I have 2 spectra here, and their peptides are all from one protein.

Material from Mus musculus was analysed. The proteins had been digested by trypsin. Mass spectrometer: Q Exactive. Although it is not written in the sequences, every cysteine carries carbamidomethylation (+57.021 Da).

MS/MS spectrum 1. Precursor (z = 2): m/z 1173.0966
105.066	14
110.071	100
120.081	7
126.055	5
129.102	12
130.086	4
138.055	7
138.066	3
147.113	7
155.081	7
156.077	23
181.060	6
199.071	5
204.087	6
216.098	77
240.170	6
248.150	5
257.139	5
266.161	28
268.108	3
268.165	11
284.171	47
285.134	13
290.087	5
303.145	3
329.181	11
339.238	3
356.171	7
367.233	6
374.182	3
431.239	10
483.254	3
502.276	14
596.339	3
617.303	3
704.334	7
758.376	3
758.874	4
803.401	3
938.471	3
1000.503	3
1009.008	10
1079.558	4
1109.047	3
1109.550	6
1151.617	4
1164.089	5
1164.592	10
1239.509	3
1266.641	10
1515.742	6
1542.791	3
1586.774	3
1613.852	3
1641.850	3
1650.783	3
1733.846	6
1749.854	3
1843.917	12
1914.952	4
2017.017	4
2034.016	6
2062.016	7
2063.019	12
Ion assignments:
- y1+ +K, 147.113
- y2+ +H, 284.171
- y3+ +F, 431.239
- y4+ +A, 502.276
- y5+ +D, 617.303
- y6+ +S, 704.334
- y7+ +V, 803.401
- y9+ +LY, 1079.558
- y15+, 1650.783
- y16+ +V, 1749.854
- y19+ +PGI, 2017.017
- y19++, 1009.008
- b2+ +SQ, 216.098
- b3+ +L, 329.181
- b5+ +PG, 483.254
- b6+ +I, 596.339
- b12+, 1151.617
- b13+ +D, 1266.641
- b15+ +LY, 1542.791
- b16+ +V, 1641.850
- b18+ +SD, 1843.917
- b19+ +A, 1914.952
- b20+ +F, 2062.016
- y1-H2O+, 129.102
- y1-NH3+, 130.086
- y2-H2O+, 266.161
- y19-NH3++, 1000.503
- b2-NH3+, 199.071
- a16+, 1613.852
- a20+, 2034.016
- prec-H2O++, 1164.089
- prec-NH3++, 1164.592
- internal PG, 155.081
- internal FH-CO, 257.139
- internal LPG, 268.165
- internal FH, 285.134
- internal AFH, 356.171
- internal PGIV, 367.233
- imm. H, 110.071
- imm. F, 120.081
- b20+ 13C, 2063.019
ID: SQLPGIVAGGRDDLYVSDAFHK, 99%

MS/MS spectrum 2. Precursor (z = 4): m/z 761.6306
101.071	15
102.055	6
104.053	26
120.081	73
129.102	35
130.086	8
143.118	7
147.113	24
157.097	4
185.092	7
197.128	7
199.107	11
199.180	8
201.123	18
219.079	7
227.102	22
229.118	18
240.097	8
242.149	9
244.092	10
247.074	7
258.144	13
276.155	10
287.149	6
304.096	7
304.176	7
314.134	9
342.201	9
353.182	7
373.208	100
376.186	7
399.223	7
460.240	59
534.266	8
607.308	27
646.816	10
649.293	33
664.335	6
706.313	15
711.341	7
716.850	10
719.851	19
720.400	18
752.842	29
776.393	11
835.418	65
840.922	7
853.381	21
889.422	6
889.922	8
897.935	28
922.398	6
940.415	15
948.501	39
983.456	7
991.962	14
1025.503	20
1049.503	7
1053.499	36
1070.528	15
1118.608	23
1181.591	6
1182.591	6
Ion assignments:
- y1+ +K, 147.113
- y2+ +E, 276.155
- y3+ +P, 373.208
- y4+ +S, 460.240
- y5+ +F, 607.308
- y7+ +DL, 835.418
- y8+ +I, 948.501
- y10+ +GL, 1118.608
- b2+ +FR, 304.176
- b4+ +TE, 534.266
- b5+ +D, 649.293
- b6+ +G, 706.313
- b7+ +F, 853.381
- b8+ +S, 940.415
- b9+ +L, 1053.499
- b10+ +K, 1181.591
- b12++ +EQ, 719.851
- b13++ +L, 776.393
- b15++ +QD, 897.935
- b17++ +MG, 991.962
- y1-H2O+, 129.102
- y1-NH3+, 130.086
- y2-H2O+, 258.144
- b2-NH3+, 287.149
- b8-H2O+, 922.398
- b11-H2O++, 646.816
- b12-NH3++, 711.341
- b15-NH3++, 889.422
- b17-NH3++, 983.456
- a9+, 1025.503
- internal SP-CO, 157.097
- internal SP, 185.092
- internal PE-CO, 199.107
- internal SL, 201.123
- internal DM-CO, 219.079
- internal PE, 227.102
- internal ID, 229.118
- internal QL, 242.149
- internal QD, 244.092
- internal DM, 247.074
- internal DMG, 304.096
- internal SPE, 314.134
- internal LID, 342.201
- internal DLF, 376.186
- internal GLID, 399.223
- imm. Q, 101.071
- imm. E, 102.055
- imm. M, 104.053
- imm. F, 120.081
- b15-NH3++ 13C, 889.922
- b10+ 13C, 1182.591
ID: FRTEDGFSLKEQLQDMGLIDLFSPEK, 99%

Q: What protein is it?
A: Antithrombin-III (Serpinc1, P32261).

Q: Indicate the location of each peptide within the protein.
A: FRTEDGFSLKEQLQDMGLIDLFSPEK (356-381), SQLPGIVAGGRDDLYVSDAFHK (382-403).

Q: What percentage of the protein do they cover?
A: 10%, that is 48 of 465 residues.